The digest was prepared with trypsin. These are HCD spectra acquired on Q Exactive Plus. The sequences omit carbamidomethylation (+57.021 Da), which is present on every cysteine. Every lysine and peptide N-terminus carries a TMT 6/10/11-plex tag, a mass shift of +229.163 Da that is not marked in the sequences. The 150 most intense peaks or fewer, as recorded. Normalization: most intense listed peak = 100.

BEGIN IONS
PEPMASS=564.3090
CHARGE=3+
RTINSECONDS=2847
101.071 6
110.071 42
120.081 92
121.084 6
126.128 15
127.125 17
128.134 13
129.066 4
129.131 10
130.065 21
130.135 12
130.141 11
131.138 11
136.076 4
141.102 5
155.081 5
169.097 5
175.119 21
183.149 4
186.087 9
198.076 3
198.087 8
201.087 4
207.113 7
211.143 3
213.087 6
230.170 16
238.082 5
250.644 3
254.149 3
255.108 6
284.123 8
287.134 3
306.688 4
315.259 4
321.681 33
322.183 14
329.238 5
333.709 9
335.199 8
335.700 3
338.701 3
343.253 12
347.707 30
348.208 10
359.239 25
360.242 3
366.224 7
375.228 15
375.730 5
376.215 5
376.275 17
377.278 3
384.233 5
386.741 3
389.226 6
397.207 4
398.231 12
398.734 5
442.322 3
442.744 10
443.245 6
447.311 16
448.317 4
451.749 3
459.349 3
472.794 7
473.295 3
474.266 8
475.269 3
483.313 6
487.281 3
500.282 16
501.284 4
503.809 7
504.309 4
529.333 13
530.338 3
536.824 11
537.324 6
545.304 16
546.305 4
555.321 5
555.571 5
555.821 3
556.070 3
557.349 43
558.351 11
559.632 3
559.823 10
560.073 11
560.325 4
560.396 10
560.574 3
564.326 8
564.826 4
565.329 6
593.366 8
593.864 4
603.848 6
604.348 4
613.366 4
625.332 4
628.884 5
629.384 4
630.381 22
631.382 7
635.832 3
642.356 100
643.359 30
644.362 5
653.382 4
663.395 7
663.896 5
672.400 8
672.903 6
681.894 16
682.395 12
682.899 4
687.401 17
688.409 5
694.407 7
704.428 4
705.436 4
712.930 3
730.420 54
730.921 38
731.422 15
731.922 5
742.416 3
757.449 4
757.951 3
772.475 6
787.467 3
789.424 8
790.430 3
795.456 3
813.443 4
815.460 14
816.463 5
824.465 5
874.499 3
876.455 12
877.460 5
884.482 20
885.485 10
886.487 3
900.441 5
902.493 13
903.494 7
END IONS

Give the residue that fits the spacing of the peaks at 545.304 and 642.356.
The interval measures 97.052 and matches proline (P), residue mass 97.053.

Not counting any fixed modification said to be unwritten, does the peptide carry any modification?
Modifications to report: none.

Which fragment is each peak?
y1 +R at 175.119, y3 +LA at 359.239, y4 +D at 474.266, y5 +A at 545.304, y6 +P at 642.356, y6^2+ at 321.681, y7 +F at 789.424, y8 +S at 876.455, b1 +L at 343.253, b2 +W at 529.333, b3 +T at 630.381, b4 +G at 687.401, b5 +Q at 815.460, b6 +S at 902.493, y6-NH3 at 625.332, b6-H2O at 884.482, a1 at 315.259, a5 at 787.467, a6 at 874.499, internal PA-CO at 141.102, internal PA at 169.097, internal GQ at 186.087, internal PAD at 284.123, internal TGQ at 287.134, internal PADL at 397.207, Imm-Q at 101.071, Imm-F at 120.081, intact tag at 230.170, tag reporter at 126.128, tag reporter at 127.125, tag reporter at 128.134, tag reporter at 129.131, tag reporter at 130.135, tag reporter at 130.141, tag reporter at 131.138, Imm-F iso1 at 121.084, y6^2+ iso1 at 322.183, y3 iso1 at 360.242, y4 iso1 at 475.269, b2 iso1 at 530.338, y5 iso1 at 546.305, b3 iso1 at 631.382, y6 iso1 at 643.359, y6 iso2 at 644.362, b4 iso1 at 688.409, y7 iso1 at 790.430, b5 iso1 at 816.463, y8 iso1 at 877.460, b6-H2O iso1 at 885.485, b6-H2O iso2 at 886.487, b6 iso1 at 903.494

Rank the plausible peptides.
LWTGQSFPADLAR [0.99]

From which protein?
Shikimate dehydrogenase (NADP(+)) (aroE, A0ABX6NK50), residues 258 to 270.

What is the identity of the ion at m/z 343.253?
The m/z 343.253 peak is b1, meaning the first residue (L), charge 1+.